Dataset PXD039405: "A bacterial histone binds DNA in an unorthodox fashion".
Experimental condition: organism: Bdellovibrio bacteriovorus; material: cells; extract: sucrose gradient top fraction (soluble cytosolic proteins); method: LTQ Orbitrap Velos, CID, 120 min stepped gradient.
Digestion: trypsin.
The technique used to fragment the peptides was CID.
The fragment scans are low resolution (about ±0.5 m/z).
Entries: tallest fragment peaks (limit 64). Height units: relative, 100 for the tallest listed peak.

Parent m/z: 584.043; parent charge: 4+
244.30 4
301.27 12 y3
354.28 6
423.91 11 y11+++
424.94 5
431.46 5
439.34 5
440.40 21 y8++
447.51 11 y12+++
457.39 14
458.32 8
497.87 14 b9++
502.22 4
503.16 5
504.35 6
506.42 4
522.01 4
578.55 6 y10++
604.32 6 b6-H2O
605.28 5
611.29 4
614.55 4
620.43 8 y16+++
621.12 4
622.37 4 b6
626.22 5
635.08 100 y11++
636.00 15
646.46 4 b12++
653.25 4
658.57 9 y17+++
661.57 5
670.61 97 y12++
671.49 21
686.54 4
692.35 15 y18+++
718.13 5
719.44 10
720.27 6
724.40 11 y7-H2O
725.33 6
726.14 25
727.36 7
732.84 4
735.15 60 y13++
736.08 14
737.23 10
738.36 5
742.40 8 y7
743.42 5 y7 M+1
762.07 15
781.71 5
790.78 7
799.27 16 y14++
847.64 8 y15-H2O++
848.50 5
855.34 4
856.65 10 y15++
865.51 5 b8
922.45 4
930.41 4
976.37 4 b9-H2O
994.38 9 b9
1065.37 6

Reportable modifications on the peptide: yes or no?
None to report.

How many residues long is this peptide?
21 residues long.

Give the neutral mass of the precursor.
Taking the proton mass 1.00728 off the m/z and then multiplying by 4 gives 2332.143 Da.

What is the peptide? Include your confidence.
{"TGTTNFDQEALLYHQQGKPGK": "secure, 99%"}

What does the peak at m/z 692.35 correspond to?
You are looking at y18+++ at m/z 692.35, which corresponds to the last 18 residues (TNFDQEALLYHQQGKPGK), charge 3+.

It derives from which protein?
NADP-dependent malic enzyme (B9G79_09885, A0A1Z3N8R4, Bdellovibrio bacteriovorus), residues 9 to 29.

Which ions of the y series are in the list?
y3, y7, y8, y10, y11, y12, y13, y14, y15, y16, y17 and y18.